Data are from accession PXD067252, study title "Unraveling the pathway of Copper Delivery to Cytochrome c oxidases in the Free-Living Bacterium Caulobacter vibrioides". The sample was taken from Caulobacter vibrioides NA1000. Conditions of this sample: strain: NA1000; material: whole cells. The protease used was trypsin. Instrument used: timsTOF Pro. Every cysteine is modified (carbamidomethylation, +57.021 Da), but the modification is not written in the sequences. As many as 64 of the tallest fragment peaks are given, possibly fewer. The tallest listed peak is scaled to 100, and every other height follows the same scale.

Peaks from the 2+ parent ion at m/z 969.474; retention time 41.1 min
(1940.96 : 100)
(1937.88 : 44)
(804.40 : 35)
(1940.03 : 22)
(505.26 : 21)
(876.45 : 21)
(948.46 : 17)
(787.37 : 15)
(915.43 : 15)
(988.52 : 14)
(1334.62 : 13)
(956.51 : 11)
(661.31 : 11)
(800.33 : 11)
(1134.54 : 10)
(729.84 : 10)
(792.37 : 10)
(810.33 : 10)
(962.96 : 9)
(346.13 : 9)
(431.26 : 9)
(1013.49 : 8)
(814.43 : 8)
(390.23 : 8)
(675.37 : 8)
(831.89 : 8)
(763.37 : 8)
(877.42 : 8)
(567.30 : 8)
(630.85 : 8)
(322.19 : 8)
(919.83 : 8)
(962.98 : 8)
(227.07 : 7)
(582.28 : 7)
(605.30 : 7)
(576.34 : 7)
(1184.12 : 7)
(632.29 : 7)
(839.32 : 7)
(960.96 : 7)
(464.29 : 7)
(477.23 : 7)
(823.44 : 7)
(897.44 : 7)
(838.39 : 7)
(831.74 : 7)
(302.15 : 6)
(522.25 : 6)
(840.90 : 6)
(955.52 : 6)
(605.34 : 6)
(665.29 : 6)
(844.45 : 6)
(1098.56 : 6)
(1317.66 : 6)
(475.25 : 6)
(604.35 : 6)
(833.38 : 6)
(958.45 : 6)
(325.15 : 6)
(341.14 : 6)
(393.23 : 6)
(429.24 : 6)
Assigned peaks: y2 +FR 322.19, y7 804.40, y9 +IA 988.52, y12 +CGQ(+0.98) 1334.62, b4 505.26, b10 1134.54, y7-NH3 787.37, p-NH3 2+ 960.96
Ranking: {"YLLDVCGQ(+0.98)IAGPQAEFR": 0.85, "something else": 0.15}
PTMs: deamidation on Q8
Chemical formula: C86H132N22O27S
Calculated mass: 1936.9353 Da
Bonds covered: 5 of 16
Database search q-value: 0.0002
Source protein: Beta sliding clamp (dnaN, B8GXP6)